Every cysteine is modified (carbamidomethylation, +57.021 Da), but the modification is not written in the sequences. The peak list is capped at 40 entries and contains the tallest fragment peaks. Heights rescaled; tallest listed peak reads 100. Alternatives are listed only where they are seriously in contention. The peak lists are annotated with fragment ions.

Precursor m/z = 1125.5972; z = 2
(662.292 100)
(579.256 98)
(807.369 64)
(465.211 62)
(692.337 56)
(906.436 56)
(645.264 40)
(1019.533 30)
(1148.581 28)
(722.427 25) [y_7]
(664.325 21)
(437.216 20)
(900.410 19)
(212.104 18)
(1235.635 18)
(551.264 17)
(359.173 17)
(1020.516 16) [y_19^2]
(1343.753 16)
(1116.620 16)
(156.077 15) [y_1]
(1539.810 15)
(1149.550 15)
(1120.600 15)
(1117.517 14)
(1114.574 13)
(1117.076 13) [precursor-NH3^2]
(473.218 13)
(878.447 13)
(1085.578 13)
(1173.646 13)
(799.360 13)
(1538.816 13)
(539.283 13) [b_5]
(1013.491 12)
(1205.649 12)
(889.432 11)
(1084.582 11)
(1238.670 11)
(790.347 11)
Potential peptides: {"LPDNVTFEEGALIEPLSVGIH": "45%"}
Observed mass: 2249.180 Da

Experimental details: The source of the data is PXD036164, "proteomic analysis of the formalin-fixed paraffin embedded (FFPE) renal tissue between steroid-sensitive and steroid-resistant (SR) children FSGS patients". The sample material stems from Homo sapiens. Pediatric focal segmental glomerulosclerosis patients were compared by steroid response to find proteins and pathways linked to steroid resistance. Formalin-fixed paraffin-embedded renal biopsies from steroid-sensitive and steroid-resistant patients were profiled by label-free LC-MS/MS proteomics. Conditions of this sample: material: kidney biopsy, formalin-fixed paraffin-embedded; clinical group: focal segmental glomerulosclerosis (children). Protease used: trypsin. Note that the data were acquired on Q Exactive HF with HCD fragmentation.